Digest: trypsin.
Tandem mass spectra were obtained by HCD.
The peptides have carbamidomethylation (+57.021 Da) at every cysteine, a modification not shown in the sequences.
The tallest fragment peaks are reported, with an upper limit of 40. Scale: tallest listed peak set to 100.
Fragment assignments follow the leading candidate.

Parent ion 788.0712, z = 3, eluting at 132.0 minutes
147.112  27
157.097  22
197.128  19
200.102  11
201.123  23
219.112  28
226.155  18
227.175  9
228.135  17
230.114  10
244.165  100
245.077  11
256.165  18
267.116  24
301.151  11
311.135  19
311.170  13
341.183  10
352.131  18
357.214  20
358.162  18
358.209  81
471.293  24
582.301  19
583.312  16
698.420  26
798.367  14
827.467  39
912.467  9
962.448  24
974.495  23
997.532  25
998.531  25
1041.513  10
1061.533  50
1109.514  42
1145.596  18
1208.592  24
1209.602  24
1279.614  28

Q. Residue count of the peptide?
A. 21 amino acid residues.

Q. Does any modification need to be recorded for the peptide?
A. Yes. What should be reported: oxidation on M14.

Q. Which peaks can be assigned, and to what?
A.
y1 +K 147.112
y2 +P 244.165
y3 +N 358.209
y4 +L 471.293
y6 +NL 698.420
y7 +E 827.467
y8 +M(ox) 974.495
y9 +S 1061.533
y10 +F 1208.592
b2 +GV 157.097
b3 +V 256.165
b4 +T 357.214
b9 912.467
b10 +E 1041.513
y2-H2O 226.155
y3-NH3 341.183
y9-CH4SO 997.532
int. QA 200.102
int. VT 201.123
int. LL 227.175
int. NL 228.135
int. TQ 230.114
int. DE 245.077
int. TQA 301.151
int. LDE 358.162
y9-CH4SO+i 998.531
y10+i 1209.602

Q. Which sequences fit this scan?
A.
* GVVTQAQLDELFSM(ox)ENLLNPK (99%)

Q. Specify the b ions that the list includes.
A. b2, b3, b4, b9 and b10.

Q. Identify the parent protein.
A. Aspartate ammonia-lyase (B9G79_04945, A0A1Z3N6C4, Bdellovibrio bacteriovorus), residues 446 to 466.

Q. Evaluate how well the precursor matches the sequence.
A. The deviation from the calculated m/z of 788.0701 is +1.3 ppm.

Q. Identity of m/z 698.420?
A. The ion y6 gives the peak at m/z 698.420; it corresponds to the last 6 residues (NLLNPK), charge 1+.